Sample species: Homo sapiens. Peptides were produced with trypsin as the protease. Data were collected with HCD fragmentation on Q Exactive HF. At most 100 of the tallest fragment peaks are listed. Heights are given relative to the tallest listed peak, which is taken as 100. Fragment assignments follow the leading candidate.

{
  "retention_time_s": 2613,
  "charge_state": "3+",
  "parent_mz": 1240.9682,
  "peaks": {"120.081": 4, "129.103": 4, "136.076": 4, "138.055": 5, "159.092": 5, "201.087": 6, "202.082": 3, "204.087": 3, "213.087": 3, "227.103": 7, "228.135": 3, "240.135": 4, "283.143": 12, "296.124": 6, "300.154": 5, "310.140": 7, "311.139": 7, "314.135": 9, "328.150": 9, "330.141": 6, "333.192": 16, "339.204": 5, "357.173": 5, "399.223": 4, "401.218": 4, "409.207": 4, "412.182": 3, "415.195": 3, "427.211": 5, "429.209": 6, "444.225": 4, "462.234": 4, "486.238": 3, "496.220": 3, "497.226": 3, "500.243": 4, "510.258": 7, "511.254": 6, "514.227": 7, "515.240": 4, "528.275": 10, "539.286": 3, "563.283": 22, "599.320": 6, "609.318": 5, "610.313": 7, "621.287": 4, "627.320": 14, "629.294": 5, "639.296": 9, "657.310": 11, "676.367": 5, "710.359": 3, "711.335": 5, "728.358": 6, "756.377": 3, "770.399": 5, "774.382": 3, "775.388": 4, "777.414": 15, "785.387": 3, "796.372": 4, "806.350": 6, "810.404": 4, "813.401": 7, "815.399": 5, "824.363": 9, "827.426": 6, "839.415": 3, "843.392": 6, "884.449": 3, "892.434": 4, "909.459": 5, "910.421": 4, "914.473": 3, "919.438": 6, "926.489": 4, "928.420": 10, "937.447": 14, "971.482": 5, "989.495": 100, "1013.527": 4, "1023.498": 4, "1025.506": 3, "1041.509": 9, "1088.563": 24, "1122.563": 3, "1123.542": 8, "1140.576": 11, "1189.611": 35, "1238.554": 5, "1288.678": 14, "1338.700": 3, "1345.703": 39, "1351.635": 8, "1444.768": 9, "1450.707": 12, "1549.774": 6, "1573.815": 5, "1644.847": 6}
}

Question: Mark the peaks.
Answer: 333.192 (y_2 +WK), 462.234 (y_3 +E), 563.283 (y_4 +T), 676.367 (y_5 +I), 777.414 (y_6 +T), 892.434 (y_7 +D), 989.495 (y_8 +P), 1088.563 (y_9 +V), 1189.611 (y_10 +T), 1288.678 (y_11 +V), 1345.703 (y_12 +G), 1444.768 (y_13 +V), 1573.815 (y_14 +E), 1644.847 (y_15 +A), 311.139 (b_2 +YF), 824.363 (b_6), 937.447 (b_7 +I), 1238.554 (b_9 +WD), 1351.635 (b_10 +L), 1450.707 (b_11 +V), 1549.774 (b_12 +V), 129.103 (y_1-H2O), 444.225 (y_3-H2O), 971.482 (y_8-H2O), 806.350 (b_6-H2O), 919.438 (b_7-H2O), 283.143 (a_2), 796.372 (a_6), 201.087 (AE internal), 202.082 (NS internal), 213.087 (PD internal), 227.103 (PE internal), 228.135 (AGV internal), 296.124 (PDT-H2O internal), 300.154 (VAE internal), 310.140 (PET-H2O internal), 314.135 (PDT internal), 328.150 (PET internal), 330.141 (NSAG internal), 399.223 (VAEV internal), 401.218 (TWI internal), 415.195 (IWD internal), 514.227 (PETW internal), 657.310 (PDTITE internal), 120.081 (F immonium), 136.076 (Y immonium), 159.092 (W immonium)

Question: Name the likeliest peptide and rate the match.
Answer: YFPETWIWDLVVVNSAGVAEVGVTVPDTITEWK
Confidence in the match: almost certain, 99%

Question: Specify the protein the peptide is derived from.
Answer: Alpha-2-macroglobulin (A2M, P01023), residues 734 to 766.